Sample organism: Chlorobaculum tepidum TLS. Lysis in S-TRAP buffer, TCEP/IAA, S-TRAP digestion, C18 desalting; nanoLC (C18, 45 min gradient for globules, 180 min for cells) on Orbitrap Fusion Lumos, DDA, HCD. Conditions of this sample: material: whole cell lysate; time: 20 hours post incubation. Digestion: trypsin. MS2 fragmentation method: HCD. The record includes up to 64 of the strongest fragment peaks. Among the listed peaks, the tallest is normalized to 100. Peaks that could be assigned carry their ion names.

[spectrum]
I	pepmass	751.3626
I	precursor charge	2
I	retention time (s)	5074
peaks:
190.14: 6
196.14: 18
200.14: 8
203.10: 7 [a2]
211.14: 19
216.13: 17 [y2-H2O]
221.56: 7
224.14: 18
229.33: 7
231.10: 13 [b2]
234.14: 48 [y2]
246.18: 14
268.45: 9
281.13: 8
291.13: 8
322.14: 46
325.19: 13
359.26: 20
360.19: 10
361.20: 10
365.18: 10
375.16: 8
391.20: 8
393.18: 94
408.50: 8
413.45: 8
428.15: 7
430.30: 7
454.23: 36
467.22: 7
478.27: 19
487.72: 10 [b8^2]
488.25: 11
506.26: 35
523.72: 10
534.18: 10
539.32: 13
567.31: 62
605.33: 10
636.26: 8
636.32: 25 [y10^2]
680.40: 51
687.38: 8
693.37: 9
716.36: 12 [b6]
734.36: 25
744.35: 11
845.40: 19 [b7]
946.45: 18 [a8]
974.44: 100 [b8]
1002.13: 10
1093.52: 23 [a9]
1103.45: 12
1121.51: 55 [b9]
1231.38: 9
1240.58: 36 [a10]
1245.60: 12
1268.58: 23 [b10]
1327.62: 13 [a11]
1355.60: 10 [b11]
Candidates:
  TEVRETEEFFSK, firm, 99%
Mods: none; Monoisotopic mass: 1500.7096 Da; Share of listed intensity explained: 37%; Cleavages seen: 7 of 11; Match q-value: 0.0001; Protein match: Adenylosuccinate lyase (purB, Q8KDQ6); Residues: 246-257; Observed mass: 1500.711 Da